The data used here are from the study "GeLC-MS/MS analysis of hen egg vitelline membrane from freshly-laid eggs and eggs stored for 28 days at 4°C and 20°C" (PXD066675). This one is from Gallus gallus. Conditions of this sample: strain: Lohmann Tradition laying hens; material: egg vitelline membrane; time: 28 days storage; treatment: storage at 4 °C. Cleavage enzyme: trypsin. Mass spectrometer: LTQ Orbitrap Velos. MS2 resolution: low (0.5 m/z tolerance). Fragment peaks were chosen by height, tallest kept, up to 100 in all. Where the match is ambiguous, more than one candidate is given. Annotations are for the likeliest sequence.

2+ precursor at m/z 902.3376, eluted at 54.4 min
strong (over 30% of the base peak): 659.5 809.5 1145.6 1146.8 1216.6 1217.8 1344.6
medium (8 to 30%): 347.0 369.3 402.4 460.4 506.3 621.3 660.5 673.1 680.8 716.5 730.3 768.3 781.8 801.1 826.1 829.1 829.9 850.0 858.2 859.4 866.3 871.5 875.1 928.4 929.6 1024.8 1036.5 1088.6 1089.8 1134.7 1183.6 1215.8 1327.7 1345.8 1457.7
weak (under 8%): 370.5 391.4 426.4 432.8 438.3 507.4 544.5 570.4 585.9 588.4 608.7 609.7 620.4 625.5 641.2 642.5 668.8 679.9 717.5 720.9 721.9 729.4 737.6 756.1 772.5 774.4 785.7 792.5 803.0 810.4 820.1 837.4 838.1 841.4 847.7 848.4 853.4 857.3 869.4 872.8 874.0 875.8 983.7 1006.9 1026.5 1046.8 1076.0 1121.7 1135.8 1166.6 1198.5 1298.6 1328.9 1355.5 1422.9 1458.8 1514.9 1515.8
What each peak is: 391.4 y3, 506.3 y4, 621.3 y5, 768.3 y6, 928.4 y7, 1088.6 y8, 1145.6 y9, 1216.6 y10, 1344.6 y11, 673.1 y11^2, 1457.7 y12, 729.4 y12^2, 809.5 y13^2, 347.0 b3, 460.4 b4, 588.4 b5, 659.5 b6, 716.5 b7, 1036.5 b9, 1183.6 b10, 1298.6 b11, 1198.5 y10-18, 1327.7 y11-17, 570.4 b5-18, 642.5 b6-17, 1166.6 b10-17, 507.4 y4 isotope, 660.5 b6 isotope, 717.5 b7 isotope, 929.6 y7 isotope, 1089.8 y8 isotope, 1345.8 y11 isotope, 1458.8 y12 isotope
Leading candidate: DAC(+57.02)LQAGC(+57.02)C(+57.02)FDDTDR
Chance of being right: 99%
PTMs: carbamidomethylation on C3, carbamidomethylation on C8 and carbamidomethylation on C9; Formula: C69H106N22O29S3; Precursor mass error: -2.9 ppm; Backbone bonds with an ion: 11 of 14; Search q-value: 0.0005; Taxon: Gallus gallus; Precursor neutral mass: 1802.661 Da; Residues whose order the peaks leave open: D1-A2, T13-R15